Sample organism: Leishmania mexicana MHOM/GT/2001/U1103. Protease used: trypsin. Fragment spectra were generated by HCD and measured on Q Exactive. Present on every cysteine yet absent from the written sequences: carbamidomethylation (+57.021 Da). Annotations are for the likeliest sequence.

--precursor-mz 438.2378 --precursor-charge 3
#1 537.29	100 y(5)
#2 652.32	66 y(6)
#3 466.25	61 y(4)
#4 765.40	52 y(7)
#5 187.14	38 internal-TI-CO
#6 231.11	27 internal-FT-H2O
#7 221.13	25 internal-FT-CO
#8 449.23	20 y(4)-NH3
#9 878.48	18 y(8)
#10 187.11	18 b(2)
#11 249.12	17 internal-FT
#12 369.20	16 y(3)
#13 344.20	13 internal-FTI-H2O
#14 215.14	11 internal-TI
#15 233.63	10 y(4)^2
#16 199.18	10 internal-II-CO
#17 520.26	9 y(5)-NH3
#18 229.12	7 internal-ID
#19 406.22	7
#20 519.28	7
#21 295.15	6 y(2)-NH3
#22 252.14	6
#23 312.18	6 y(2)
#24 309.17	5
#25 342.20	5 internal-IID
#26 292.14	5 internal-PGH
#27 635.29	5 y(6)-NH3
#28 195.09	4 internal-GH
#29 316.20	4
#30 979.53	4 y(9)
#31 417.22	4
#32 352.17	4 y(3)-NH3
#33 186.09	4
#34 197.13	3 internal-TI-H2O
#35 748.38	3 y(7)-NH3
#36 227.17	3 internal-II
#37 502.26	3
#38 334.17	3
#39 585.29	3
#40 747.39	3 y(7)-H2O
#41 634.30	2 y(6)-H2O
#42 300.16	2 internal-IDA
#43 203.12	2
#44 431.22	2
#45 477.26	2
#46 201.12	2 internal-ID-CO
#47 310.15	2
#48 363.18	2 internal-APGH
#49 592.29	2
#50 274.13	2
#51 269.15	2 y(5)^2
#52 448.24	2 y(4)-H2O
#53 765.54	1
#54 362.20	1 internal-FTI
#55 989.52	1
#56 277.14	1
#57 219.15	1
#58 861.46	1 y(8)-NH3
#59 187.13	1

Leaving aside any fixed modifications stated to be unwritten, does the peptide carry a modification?
No modifications to list.

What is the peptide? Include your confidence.
1. SVFTIIDAPGHR 99%